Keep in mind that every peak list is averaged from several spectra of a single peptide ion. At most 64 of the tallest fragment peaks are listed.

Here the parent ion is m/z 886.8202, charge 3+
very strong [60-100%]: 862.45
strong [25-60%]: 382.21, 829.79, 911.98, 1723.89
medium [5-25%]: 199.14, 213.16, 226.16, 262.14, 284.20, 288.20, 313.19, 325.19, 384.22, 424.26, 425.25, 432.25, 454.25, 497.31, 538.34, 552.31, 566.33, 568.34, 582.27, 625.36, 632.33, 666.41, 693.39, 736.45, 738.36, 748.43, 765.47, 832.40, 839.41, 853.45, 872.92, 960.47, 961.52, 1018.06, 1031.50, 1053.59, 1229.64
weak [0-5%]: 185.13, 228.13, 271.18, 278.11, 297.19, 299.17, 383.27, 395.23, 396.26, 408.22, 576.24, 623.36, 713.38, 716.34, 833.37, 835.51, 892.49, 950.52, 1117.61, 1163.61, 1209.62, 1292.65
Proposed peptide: VAPGVQALVVPGSGPVK(pam)AQAEAEGLDK (90%)
PTMs: propionamide on K17
Elemental formula: C117H196N32O38
Calculated monoisotopic mass: 2657.4388 Da
Cleavages seen: 12 of 26
From protein: 3-isopropylmalate dehydratase large subunit (leuC, P0A6A6)
Organism: Escherichia coli
Explained peaks: 262.14 = y2 +DK, 432.25 = y4 +GL, 632.33 = y6 +AE, 832.40 = y8 +AE, 960.47 = y9 +Q, 1031.50 = y10 +A, 325.19 = b4, 424.26 = b5 +V, 552.31 = b6 +Q, 623.36 = b7 +A, 736.45 = b8 +L, 835.51 = b9 +V, 297.19 = a4, 396.26 = a5

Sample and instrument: This one is from Escherichia coli. Fragmentation method: HCD.